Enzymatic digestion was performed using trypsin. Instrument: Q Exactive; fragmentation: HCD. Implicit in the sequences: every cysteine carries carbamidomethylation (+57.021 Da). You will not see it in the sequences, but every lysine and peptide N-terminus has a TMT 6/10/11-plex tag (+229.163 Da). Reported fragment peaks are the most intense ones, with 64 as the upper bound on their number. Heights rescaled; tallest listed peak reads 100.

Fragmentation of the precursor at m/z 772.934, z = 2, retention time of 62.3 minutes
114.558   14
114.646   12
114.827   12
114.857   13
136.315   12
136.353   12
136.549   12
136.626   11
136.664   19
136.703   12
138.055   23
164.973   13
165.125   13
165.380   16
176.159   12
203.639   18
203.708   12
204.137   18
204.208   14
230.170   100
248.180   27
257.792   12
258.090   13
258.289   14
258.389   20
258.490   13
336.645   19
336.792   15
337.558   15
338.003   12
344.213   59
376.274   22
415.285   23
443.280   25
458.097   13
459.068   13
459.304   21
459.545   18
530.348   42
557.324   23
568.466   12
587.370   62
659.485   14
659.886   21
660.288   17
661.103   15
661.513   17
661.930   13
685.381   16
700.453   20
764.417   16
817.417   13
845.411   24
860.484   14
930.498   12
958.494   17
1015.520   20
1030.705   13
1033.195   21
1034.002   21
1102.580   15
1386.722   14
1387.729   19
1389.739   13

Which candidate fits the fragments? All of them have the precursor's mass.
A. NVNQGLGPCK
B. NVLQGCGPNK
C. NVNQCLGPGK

The answer is C. Series b and y, matched ions: 7 for A, 6 for B and 13 for C.

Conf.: secure, 99%
Peaks accounted for: {"tag ion": 230.170, "b1": 344.213, "y1": 376.274, "a2": 415.285, "b2": 443.280, "y3": 530.348, "b3": 557.324, "y4": 587.370, "b4": 685.381, "y5": 700.453, "prec-NH3++": 764.417, "a5": 817.417, "b5": 845.411, "y6": 860.484, "a6": 930.498, "b6": 958.494, "b7": 1015.520, "y8": 1102.580}